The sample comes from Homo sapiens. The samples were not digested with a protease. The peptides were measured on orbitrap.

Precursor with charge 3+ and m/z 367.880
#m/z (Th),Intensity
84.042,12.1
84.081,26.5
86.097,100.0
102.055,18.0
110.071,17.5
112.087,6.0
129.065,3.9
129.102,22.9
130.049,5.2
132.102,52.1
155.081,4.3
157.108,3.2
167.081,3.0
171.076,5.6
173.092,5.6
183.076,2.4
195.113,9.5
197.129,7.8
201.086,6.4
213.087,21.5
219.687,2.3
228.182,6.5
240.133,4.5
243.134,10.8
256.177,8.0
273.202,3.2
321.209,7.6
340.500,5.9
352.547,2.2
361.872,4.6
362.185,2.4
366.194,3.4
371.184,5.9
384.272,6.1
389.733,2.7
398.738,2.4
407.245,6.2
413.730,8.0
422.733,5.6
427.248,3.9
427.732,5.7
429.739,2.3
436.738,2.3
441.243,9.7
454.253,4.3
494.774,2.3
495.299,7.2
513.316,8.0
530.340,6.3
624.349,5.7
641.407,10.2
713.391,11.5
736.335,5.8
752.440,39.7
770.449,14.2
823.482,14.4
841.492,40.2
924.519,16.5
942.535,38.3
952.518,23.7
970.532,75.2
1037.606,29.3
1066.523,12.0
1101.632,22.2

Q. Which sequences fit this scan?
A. RVKEKEAEL
Confidence: 99%

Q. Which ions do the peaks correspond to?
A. 84.08 is immonium K-NH3; 86.10 is immonium L/I; 102.06 is immonium E; 112.09 is immonium R-NH3; 132.10 is y1+; 173.09 is internal EA-CO; 183.08 is internal EA-H2O; 201.09 is internal EA; 228.18 is a2+; 243.13 is y2-H2O+; 256.18 is b2+; 321.21 is b5++; 361.87 is prec-H2O+++; 384.27 is b3+; 495.30 is b4-H2O+; 513.32 is b4+; 641.41 is b5+; 752.44 is b6-H2O+; 770.45 is b6+; 823.48 is b7-H2O+; 841.49 is b7+; 942.54 is a8+; 952.52 is b8-H2O+; 970.53 is b8+; 1101.63 is prec+

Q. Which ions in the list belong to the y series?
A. y1.

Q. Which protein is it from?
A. Septin-6 (SEPTIN6, Q14141), residues 349 to 357; the same sequence is also encoded elsewhere (other genes: 1).

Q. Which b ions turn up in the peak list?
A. b2, b3, b4, b5, b6, b7 and b8.

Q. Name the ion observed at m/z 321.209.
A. m/z 321.209 is b5++: the first 5 residues (RVKEK), charge 2+.